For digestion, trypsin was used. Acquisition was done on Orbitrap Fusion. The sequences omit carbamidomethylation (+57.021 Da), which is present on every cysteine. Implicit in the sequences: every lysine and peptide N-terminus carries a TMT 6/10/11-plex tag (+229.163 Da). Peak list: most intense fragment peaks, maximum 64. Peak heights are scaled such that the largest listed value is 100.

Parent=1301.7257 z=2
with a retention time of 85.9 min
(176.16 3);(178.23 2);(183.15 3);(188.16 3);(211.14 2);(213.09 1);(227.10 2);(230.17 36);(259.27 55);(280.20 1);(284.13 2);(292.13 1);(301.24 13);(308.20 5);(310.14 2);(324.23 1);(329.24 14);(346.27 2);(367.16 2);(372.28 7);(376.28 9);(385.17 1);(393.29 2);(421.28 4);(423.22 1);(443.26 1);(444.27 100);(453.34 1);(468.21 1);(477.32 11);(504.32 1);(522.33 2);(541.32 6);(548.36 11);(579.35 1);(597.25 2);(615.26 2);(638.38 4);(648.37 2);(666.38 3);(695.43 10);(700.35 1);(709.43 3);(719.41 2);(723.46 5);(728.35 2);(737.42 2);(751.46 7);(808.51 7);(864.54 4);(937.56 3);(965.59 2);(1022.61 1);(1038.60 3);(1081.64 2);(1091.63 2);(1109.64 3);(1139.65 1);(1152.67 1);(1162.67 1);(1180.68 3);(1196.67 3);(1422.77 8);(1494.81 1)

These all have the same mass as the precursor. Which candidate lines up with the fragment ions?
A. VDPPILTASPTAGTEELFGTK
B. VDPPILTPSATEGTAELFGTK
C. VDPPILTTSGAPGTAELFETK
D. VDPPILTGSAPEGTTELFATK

D fits best.

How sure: almost certain
Ion assignments: 376.28 y1; 477.32 y2; 548.36 y3; 695.43 y4; 808.51 y5; 937.56 y6; 1038.60 y7; 1139.65 y8; 1196.67 y9; 1422.77 y11; 329.24 b1; 444.27 b2; 541.32 b3; 638.38 b4; 751.46 b5; 864.54 b6; 965.59 b7; 1022.61 b8; 1109.64 b9; 1180.68 b10; 1091.63 b9-H2O; 1162.67 b10-H2O; 301.24 a1; 723.46 a5; 1081.64 a9; 183.15 internal-PI-CO; 211.14 internal-PI; 213.09 internal-DP; 227.10 internal-PE; 284.13 internal-PEG; 308.20 internal-PPI; 310.14 internal-DPP; 324.23 internal-PIL; 385.17 internal-SAPE; 421.28 internal-PPIL; 423.22 internal-DPPI; 522.33 internal-PPILT; 579.35 internal-PPILTG; 615.26 internal-PEGTTE; 230.17 cleaved tag